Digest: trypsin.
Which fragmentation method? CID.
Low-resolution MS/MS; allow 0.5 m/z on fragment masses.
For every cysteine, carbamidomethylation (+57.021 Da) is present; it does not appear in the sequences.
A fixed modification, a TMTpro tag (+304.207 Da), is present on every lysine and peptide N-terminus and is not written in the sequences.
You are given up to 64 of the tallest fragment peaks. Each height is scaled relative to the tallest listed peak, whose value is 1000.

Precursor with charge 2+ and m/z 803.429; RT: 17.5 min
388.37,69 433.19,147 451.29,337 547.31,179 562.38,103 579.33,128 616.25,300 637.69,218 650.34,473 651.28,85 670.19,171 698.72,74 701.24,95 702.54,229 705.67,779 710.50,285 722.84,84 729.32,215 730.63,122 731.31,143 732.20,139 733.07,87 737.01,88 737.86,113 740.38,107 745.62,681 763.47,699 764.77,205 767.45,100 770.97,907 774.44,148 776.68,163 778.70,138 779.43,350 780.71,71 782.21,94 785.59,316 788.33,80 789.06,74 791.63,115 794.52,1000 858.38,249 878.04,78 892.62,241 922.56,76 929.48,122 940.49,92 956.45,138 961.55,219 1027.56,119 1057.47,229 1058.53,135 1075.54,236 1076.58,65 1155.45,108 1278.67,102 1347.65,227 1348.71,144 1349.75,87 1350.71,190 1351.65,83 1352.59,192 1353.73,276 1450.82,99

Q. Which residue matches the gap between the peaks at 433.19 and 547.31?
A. The gap is 114.12, which matches asparagine (N), residue mass 114.04.

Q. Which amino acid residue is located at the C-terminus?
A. K = lysine.

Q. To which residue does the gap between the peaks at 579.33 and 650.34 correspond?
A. The peaks are 71.01 apart, matching alanine (A) with residue mass 71.04.

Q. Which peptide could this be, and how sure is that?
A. QNS[Phospho]LEAQK
Probability: 99%

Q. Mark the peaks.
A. 433.19 = b1 | 451.29 = y1 | 547.31 = b2 | 562.38 = y2-NH3 | 579.33 = y2 | 616.25 = b3-H3PO4 | 650.34 = y3 | 651.28 = y3+i | 729.32 = b4-H3PO4 | 779.43 = y4 | 794.52 = parent-H2O^2 | 858.38 = b5-H3PO4 | 892.62 = y5 | 929.48 = b6-H3PO4 | 956.45 = b5 | 961.55 = y6-H3PO4 | 1027.56 = b6 | 1057.47 = b7-H3PO4 | 1058.53 = b7-H3PO4+i | 1075.54 = y7-H3PO4 | 1076.58 = y7-H3PO4+i | 1155.45 = b7

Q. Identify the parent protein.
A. Extracellular calcium-sensing receptor (Casr, Q9QY96), residues 996 to 1003.

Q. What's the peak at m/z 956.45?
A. Peak at m/z 956.45, assigned b5: the first 5 residues (QNSLE), charge 1+.

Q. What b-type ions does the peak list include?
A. b1, b2, b5, b6 and b7.